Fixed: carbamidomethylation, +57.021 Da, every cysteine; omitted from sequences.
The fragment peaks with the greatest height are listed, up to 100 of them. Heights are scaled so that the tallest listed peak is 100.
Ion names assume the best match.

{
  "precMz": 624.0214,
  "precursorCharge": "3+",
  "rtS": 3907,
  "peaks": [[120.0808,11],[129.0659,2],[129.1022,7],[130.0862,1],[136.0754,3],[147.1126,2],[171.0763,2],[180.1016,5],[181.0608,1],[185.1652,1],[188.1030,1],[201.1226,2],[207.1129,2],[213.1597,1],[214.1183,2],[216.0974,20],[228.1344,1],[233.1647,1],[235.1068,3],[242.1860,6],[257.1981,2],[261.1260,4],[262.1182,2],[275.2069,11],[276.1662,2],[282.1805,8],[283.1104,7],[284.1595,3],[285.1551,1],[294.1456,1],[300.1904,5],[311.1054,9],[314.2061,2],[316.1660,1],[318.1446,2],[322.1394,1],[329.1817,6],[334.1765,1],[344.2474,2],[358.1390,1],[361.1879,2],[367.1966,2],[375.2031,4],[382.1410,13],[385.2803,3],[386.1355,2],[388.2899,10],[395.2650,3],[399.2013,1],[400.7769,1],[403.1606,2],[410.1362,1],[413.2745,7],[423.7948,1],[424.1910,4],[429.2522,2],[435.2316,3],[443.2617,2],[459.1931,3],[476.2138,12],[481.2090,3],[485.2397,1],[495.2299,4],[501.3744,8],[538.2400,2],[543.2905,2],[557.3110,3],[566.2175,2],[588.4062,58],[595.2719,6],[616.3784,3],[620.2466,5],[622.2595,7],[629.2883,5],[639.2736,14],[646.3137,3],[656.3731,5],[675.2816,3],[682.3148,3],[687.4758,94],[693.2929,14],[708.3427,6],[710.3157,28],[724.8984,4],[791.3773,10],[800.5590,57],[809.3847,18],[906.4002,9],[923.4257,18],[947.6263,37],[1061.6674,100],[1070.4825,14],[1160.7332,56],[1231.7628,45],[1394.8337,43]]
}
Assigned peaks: y(1) +K at 147.11, y(2) +K at 275.21, y(3) +L at 388.29, y(4) +L at 501.37, y(5) +S at 588.41, y(6) +V at 687.48, y(7) +L at 800.56, y(7)^2+ at 400.78, y(8) +F at 947.63, y(9) +N at 1061.67, y(10) +V at 1160.73, y(11) +A at 1231.76, y(12) +Y at 1394.83, b(2) +TN at 216.10, b(3) +I at 329.18, b(4) +M(ox) at 476.21, b(5) +Y at 639.27, b(6) +A at 710.32, b(7) +V at 809.38, b(8) +N at 923.43, b(9) +F at 1070.48, y(1)-H2O at 129.10, y(1)-NH3 at 130.09, y(2)-H2O at 257.20, b(4)-NH3 at 459.19, b(5)-NH3 at 622.26, b(6)-CH4SO at 646.31, b(6)-NH3 at 693.29, b(7)-H2O at 791.38, b(8)-NH3 at 906.40, a(2) at 188.10, int. LV-CO at 185.17, int. SL at 201.12, int. YA-CO at 207.11, int. LV at 213.16, int. VN at 214.12, int. NI at 228.13, int. YA at 235.11, int. LK at 242.19, int. IM(ox) at 261.13, int. NF at 262.12, int. LVS-H2O at 282.18, int. M(ox)Y-CO at 283.11, int. AVN at 285.16, int. LVS at 300.19, int. M(ox)Y at 311.11, int. SLL at 314.21, int. YAV at 334.18, int. VNF at 361.19, int. NFL at 375.20, int. M(ox)YA at 382.14, int. LVSL at 413.27, int. IM(ox)Y at 424.19, int. M(ox)YAV at 481.21, imm(F) at 120.08, imm(Y) at 136.08
Plausible peptides: {"TNIM(ox)YAVNFLVSLLKK": "almost certain"}
Modified residues: oxidation on M4
Share of listed intensity explained: 89%
Backbone bonds with an ion: 14 of 15
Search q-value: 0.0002
Precursor neutral mass: 1869.042 Da

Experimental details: Material from Polytomella sp. SAG 198.80 was analysed. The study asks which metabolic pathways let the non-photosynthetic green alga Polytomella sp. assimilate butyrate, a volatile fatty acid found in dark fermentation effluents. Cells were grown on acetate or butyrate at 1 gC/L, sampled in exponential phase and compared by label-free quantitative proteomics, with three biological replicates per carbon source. Experimental condition: strain: SAG 198.80; material: cells; medium: HBP medium with butyrate (1 gC/L); time: exponential growth phase. Proteolytic enzyme: trypsin. What were the spectra measured on? Q Exactive HF.